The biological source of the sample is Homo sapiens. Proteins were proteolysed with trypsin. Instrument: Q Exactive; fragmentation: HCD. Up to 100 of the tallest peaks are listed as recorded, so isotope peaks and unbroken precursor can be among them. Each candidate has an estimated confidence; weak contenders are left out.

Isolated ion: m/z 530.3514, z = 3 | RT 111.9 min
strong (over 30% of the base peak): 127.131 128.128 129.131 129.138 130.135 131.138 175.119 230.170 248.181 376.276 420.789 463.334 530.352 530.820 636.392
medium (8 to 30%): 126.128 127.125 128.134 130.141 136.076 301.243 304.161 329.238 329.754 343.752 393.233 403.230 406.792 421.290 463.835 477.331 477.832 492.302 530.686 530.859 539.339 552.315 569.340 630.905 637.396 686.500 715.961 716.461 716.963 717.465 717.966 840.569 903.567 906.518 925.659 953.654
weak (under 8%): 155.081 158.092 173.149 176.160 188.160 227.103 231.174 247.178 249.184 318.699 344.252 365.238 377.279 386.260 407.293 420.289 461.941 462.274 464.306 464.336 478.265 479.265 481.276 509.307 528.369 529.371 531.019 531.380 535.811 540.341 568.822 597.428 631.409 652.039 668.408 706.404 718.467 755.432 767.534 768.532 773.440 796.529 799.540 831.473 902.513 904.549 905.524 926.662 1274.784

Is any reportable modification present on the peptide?
Yes - a TMT 6/10/11-plex tag on the N-terminus, a TMT 6/10/11-plex tag on K2 and a TMT 6/10/11-plex tag on K8.

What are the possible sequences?
(tmt)-VK(tmt)PGIPYK(tmt)
Conf.: confident

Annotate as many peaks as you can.
230.170 is intact tag | 636.392 is y3 | 128.128 is tag reporter | 129.138 is tag reporter | 130.135 is tag reporter | 131.138 is tag reporter | 129.131 is tag reporter | 530.352 is parent+++ | 376.276 is y1 | 127.131 is tag reporter | 420.789 is b4++ | 126.128 is tag reporter | 130.141 is tag reporter | 530.686 is parent+++ isotope | 539.339 is y2 | 128.134 is tag reporter | 343.752 is b2++ | 477.331 is b5++ | 421.290 is b4++ isotope | 329.238 is b1 | 637.396 is y3 isotope | 136.076 is immonium Y | 127.125 is tag reporter | 301.243 is a1 | 925.659 is a5 | 686.500 is b2 | 630.905 is y7++ | 477.832 is b5++ isotope | 953.654 is b5 | 840.569 is b4 | 540.341 is y2 isotope | 631.409 is y7++ isotope | 344.252 is b2++ isotope | 318.699 is y3++ | 377.279 is y1 isotope | 926.662 is a5 isotope | 531.019 is parent+++ 2nd isotope | 231.174 is intact tag isotope

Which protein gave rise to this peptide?
NAD(P) transhydrogenase, mitochondrial (NNT, Q13423), residues 48 to 55.

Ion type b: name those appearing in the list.
b1, b2, b4 and b5.

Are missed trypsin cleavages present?
The peptide contains none.